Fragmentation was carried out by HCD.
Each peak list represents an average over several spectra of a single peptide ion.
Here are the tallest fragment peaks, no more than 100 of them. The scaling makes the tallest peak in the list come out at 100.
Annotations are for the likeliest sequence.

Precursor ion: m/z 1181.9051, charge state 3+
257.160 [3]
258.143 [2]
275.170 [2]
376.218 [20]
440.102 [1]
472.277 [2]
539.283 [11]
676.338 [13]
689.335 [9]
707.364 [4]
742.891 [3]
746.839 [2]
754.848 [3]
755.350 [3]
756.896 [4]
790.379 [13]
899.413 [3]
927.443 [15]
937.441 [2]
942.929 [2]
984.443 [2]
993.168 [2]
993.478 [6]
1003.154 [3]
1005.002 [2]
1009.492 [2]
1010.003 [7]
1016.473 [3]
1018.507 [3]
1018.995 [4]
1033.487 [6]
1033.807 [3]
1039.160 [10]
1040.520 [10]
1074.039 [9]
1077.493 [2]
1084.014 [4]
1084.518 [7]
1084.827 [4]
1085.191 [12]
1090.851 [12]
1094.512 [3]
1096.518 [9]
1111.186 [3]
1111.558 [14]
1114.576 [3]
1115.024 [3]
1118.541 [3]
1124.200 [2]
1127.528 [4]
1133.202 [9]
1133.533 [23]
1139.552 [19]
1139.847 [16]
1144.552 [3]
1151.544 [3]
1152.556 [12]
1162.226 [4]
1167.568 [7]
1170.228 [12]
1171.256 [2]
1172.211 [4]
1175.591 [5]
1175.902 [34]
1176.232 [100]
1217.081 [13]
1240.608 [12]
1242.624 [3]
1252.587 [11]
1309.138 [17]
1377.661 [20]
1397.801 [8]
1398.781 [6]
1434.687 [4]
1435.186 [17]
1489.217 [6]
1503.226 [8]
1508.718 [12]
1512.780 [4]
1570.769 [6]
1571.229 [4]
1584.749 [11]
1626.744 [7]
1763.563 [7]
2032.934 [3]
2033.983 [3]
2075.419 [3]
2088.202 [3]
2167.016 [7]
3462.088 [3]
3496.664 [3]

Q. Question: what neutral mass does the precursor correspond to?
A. It is 3542.693 Da, since (m/z − 1.00728) × 3 gives that value.

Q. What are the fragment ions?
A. 275.170 -> y(2) +QK, 376.218 -> y(3) +T, 539.283 -> y(4) +Y, 676.338 -> y(5) +H, 790.379 -> y(6) +N, 927.443 -> y(7) +H, 1040.520 -> y(8) +L, 1111.558 -> y(9) +A, 1240.608 -> y(10) +E, 1377.661 -> y(11) +H, 689.335 -> y(11)++, 1508.718 -> y(12) +M, 754.848 -> y(12)++, 899.413 -> y(15)++ +CSV, 942.929 -> y(16)++ +S, 1016.473 -> y(17)++ +F, 1151.544 -> y(20)++ +GNV, 1077.493 -> y(27)+++, 1114.576 -> b(9), 707.364 -> b(12)++ +QGN, 1512.780 -> b(13) +V, 756.896 -> b(13)++, 1018.507 -> b(18)++, 2167.016 -> b(19) +M, 1084.014 -> b(19)++, 1152.556 -> b(20)++ +H, 1217.081 -> b(21)++ +E, 1252.587 -> b(22)++ +A, 1309.138 -> b(23)++ +L, 1434.687 -> b(25)++ +HN, 1503.226 -> b(26)++ +H, 1584.749 -> b(27)++ +Y, 257.160 -> y(2)-H2O, 258.143 -> y(2)-NH3, 1094.512 -> y(9)-NH3, 1009.492 -> b(18)-H2O++, 1010.003 -> b(18)-NH3++, 1626.744 -> b(28)-NH3++, 1175.902 -> p-H2O+++, 1176.232 -> p-NH3+++, 755.350 -> y(12)++ M+1, 1018.995 -> b(18)++ M+1, 1084.518 -> b(19)++ M+1

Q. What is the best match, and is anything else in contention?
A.
  LTVDKSRWQQGNVFSCSVMHEALHNHYTQK: 99%